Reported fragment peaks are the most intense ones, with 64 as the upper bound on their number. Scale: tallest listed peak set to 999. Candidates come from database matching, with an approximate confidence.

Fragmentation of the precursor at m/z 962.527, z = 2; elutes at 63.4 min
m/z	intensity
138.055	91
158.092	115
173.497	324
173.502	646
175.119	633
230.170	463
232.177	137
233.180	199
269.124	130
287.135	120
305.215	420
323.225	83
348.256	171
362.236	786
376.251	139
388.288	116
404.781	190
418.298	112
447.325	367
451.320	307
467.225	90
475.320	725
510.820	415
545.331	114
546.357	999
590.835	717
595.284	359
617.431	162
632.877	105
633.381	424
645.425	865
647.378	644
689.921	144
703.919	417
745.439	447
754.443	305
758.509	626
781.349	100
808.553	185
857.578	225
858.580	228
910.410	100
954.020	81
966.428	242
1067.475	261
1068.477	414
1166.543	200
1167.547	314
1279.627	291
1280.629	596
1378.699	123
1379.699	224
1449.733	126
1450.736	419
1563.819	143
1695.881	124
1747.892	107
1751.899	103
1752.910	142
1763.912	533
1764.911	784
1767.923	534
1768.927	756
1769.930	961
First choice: (+304.21)-GIAVIVTGQGEQYER
Est. probability: 99%
Modifications: a TMTpro tag on the N-terminus | Matched intensity: 38% | Bond coverage: 11 of 14 | From protein: Spastin (Spast, B2RYN7) | Protein's organism: Rattus norvegicus
Fragment assignments: 158.092 [y1-NH3]; 175.119 [y1]; 287.135 [y2-NH3]; 305.215 [tag ion]; 362.236 [b1]; 447.325 [a2]; 467.225 [y3]; 475.320 [b2]; 546.357 [b3]; 595.284 [y4]; 617.431 [a4]; 645.425 [b4]; 758.509 [b5]; 781.349 [y6]; 857.578 [b6]; 858.580 [b6 13C]; 954.020 [p-NH3++]; 966.428 [y8]; 1067.475 [y9]; 1166.543 [y10]; 1279.627 [y11]; 1378.699 [y12]; 1449.733 [y13]

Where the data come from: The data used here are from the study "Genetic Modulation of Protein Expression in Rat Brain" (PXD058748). The sample was prepared from Rattus norvegicus. Conditions of this sample: material: whole brain. For digestion, trypsin was used. Data were collected with HCD fragmentation on Orbitrap Fusion.